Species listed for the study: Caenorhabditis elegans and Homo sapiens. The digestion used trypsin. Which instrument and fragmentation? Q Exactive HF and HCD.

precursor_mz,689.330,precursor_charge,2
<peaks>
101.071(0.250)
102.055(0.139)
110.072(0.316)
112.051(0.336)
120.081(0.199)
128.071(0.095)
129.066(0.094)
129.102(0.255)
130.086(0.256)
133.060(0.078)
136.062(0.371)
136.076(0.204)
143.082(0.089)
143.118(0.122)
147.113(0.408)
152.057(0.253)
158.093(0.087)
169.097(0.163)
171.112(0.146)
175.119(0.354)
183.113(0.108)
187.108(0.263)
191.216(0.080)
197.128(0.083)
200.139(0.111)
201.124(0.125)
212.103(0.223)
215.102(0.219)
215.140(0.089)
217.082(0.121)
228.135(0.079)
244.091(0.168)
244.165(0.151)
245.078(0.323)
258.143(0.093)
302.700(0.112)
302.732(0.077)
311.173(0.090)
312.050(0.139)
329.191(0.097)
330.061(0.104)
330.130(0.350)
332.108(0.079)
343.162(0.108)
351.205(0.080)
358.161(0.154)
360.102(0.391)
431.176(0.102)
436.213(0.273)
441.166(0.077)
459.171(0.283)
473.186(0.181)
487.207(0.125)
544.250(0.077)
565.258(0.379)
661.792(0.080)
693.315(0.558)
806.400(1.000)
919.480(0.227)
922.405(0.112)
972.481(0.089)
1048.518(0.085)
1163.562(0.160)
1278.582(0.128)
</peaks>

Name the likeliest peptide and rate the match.
* VDDEILQESSSR [firm, 99%]

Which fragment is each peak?
y1: 175.119
y4: 436.213
y5: 565.258
y6: 693.315
y7: 806.400
y8: 919.480
y9: 1048.518
y10: 1163.562
y11: 1278.582
b2: 215.102
b3: 330.130
b4: 459.171
y1-NH3: 158.093
b4-H2O: 441.166
a2: 187.108
a4: 431.176
internal DEI: 358.161
internal DDE: 360.102
internal DDEI: 473.186
imm(Q): 101.071
imm(E): 102.055

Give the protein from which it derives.
Pre-mRNA-splicing factor 18 (prp-18, O45431, Caenorhabditis elegans), residues 58 to 69.